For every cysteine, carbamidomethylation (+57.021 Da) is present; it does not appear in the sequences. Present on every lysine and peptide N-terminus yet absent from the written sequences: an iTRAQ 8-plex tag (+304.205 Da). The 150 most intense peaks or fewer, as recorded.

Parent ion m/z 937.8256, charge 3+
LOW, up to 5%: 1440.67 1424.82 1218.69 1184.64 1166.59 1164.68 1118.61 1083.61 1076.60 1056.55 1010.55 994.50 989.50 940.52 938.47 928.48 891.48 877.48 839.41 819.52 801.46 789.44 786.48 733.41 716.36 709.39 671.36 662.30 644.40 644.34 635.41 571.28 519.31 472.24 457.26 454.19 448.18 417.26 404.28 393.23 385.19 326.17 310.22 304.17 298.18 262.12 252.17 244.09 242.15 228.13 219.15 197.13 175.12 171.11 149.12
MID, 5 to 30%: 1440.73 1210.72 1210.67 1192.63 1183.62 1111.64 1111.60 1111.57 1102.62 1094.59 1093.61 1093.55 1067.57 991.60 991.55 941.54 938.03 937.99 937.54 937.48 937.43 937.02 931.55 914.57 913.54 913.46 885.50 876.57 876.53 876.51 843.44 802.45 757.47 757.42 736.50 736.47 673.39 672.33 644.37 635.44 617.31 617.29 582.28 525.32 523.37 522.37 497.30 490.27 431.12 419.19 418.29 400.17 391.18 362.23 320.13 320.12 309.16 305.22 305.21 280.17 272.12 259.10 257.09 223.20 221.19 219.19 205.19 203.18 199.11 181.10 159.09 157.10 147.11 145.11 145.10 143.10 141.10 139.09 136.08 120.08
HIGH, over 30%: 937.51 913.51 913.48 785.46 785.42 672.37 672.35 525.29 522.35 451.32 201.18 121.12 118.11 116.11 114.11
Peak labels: 114.11 [tag reporter] | 116.11 [tag reporter] | 118.11 [tag reporter] | 121.12 [tag reporter] | 272.12 [int GDV] | 362.23 [b1] | 419.19 [int VFGD] | 451.32 [y1] | 497.30 [a2] | 522.35 [y2] | 525.29 [b2] | 617.29 [int PTVFGD] | 635.44 [y3] | 644.37 [a3] | 672.37 [b3] | 736.50 [y4] | 785.46 [b4] | 819.52 [y5-CH4SO] | 913.51 [b5] | 1010.55 [b6] | 1083.61 [a7] | 1093.61 [b7-H2O] | 1094.59 [b7-NH3] | 1111.60 [b7] | 1166.59 [y8-NH3] | 1183.62 [y8] | 1210.67 [b8]
Call: GYFIQPTVFGDVQDGM(+15.99)TIAK
ID confidence: very strong, 99%
Also possible: -
Modified residues: oxidation on M16 | Theoretical neutral mass: 2810.4774 Da | Mass error: -8.0 ppm | Bonds covered: 13 of 19 | Neutral mass: 2810.455 Da | Residues whose order the peaks leave open: F9-V12, Q13-M16

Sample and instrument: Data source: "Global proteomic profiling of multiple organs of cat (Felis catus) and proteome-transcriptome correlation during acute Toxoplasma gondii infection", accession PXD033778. The sample under study is from Felis catus. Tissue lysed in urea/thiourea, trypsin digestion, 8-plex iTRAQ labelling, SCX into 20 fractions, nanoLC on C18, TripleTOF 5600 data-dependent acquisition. Sample conditions: time: 7 days post-infection. Enzyme used for proteolysis: trypsin. For these measurements the instrument was TripleTOF 5600.